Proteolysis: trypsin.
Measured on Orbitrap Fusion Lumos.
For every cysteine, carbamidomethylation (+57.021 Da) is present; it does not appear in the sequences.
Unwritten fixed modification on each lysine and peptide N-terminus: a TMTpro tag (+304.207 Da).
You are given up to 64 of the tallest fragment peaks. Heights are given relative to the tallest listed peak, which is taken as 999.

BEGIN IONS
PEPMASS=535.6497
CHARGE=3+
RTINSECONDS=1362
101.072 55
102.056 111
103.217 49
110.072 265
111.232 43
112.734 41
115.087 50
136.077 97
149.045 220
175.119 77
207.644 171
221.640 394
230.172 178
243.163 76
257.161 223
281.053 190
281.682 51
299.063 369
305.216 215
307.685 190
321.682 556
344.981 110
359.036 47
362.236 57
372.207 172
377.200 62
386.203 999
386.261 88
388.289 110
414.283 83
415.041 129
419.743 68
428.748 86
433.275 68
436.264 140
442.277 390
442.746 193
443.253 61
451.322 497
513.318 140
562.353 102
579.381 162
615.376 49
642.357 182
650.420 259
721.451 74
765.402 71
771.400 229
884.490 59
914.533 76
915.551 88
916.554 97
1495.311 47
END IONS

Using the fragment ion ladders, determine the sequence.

The precursor at m/z 535.6497 with charge 3+ has a neutral mass of 1603.927 Da.

y series, read from the C-terminus, beginning at water plus a proton (19.018):
y1 451.322: +432.304 = K(+304.21)
y2 579.381: +128.059 = Q
y3 650.420: +71.039 = A
y4 721.451: +71.031 = A
Going from the last y ion to the whole peptide (MH+): 883.48 = an unread stretch

Series: b; read from: N-terminus; start: a proton (1.007):
b1 442.277: +441.270 = H with the terminal +304.21
b2 513.318: +71.041 = A
b3 642.357: +129.039 = E
b4 771.400: +129.043 = E
b5 884.490: +113.090 = L/I

The matching sequence is HAEELAAQK, which has a calculated mass of 1603.918 Da. Caveat: nothing in these steps tells L from I.

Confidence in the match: 99%
Fragment assignments: 451.322 -> y1 | 579.381 -> y2 | 650.420 -> y3 | 721.451 -> y4 | 442.277 -> b1 | 221.640 -> b1(2+) | 513.318 -> b2 | 257.161 -> b2(2+) | 642.357 -> b3 | 321.682 -> b3(2+) | 771.400 -> b4 | 386.203 -> b4(2+) | 884.490 -> b5 | 442.746 -> b5(2+) | 562.353 -> y2-NH3 | 281.682 -> y2-NH3(2+) | 377.200 -> b4-H2O(2+) | 414.283 -> a1 | 101.072 -> imm Q | 102.056 -> imm E | 110.072 -> imm H | 305.216 -> tag ion